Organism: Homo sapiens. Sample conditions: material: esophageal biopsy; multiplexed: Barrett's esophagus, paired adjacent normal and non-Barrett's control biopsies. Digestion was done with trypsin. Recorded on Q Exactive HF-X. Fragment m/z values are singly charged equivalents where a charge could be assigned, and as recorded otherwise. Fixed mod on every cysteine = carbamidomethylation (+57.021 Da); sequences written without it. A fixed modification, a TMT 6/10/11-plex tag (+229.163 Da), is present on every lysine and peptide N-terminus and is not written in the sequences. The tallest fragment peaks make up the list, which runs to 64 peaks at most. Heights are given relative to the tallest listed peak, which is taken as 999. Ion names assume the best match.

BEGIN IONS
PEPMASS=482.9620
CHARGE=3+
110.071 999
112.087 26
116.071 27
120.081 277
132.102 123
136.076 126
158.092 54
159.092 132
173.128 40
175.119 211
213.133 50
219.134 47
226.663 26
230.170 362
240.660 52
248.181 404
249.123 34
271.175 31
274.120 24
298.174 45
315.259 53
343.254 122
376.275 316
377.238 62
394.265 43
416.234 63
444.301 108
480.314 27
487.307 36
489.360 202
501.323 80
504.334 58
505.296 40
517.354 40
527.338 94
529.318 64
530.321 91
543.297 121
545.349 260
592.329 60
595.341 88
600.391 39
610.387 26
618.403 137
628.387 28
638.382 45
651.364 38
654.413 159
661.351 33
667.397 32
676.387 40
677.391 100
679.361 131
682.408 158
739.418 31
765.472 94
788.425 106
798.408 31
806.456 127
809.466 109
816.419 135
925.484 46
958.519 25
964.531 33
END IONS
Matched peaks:
  376.275 y1
  489.360 y2
  618.403 y3
  765.472 y4
  343.254 b1
  444.301 b2
  545.349 b3
  682.408 b4
  958.519 b6
  600.391 y3-H2O
  527.338 b3-H2O
  315.259 a1
  517.354 a3
  654.413 a4
  110.071 imm. H
  120.081 imm. F
  230.170 cleaved tag
Potential peptides:
* ITTHFELK - 0.99
PTMs: only the fixed ones
Chemical formula: C62[13C]8H113N13[15N]2O17
Calculated mass: 1445.8648 Da
Cleavages seen: 7 of 7
Protein: GTP:AMP phosphotransferase AK3, mitochondrial (AK3, Q9UIJ7)
Species: Homo sapiens
Observed mass: 1445.864 Da
Order not shown by the fragments: none